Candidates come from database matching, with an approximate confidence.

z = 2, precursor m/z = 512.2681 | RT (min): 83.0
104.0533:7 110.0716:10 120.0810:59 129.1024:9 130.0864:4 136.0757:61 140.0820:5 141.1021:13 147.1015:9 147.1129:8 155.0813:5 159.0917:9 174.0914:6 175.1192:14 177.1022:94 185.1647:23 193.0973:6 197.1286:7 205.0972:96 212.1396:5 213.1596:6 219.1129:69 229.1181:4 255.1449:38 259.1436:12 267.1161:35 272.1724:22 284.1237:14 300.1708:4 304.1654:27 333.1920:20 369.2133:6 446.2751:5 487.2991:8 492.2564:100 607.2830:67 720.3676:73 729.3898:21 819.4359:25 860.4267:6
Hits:
#1 GFVLDGYPR - 99%
Intensity explained: 70%
Backbone bonds with an ion: 6 of 8
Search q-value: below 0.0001
From protein: adenylate kinase (CHLRE_06g249900v5, A8HYW3)
Location: 674-682
Species: Chlamydomonas reinhardtii
Order not shown by the fragments: G1-F2, G6-Y7
Peak annotations:
104.0533 7 ?
110.0716 10 ?
120.0810 59 imm(F)
129.1024 9 ?
130.0864 4 ?
136.0757 61 imm(Y)
140.0820 5 ?
141.1021 13 ?
147.1015 9 ?
147.1129 8 ?
155.0813 5 ?
159.0917 9 ?
174.0914 6 ?
175.1192 14 y1
177.1022 94 a2
185.1647 23 internal VL-28
193.0973 6 ?
197.1286 7 ?
205.0972 96 b2
212.1396 5 ?
213.1596 6 internal VL
219.1129 69 ?
229.1181 4 internal LD
255.1449 38 y2-17
259.1436 12 ?
267.1161 35 ?
272.1724 22 y2
284.1237 14 ?
300.1708 4 ?
304.1654 27 b3
333.1920 20 ?
369.2133 6 ?
446.2751 5 ?
487.2991 8 ?
492.2564 100 y4
607.2830 67 y5
720.3676 73 y6
729.3898 21 ?
819.4359 25 y7
860.4267 6 ?

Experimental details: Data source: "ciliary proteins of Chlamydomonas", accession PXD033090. The sample derives from Chlamydomonas reinhardtii. Sample conditions: strain: 21gr (CC-1690, mt+); genotype: wild type; material: cilia. The digestion used trypsin. Data were collected with HCD fragmentation on Q Exactive HF.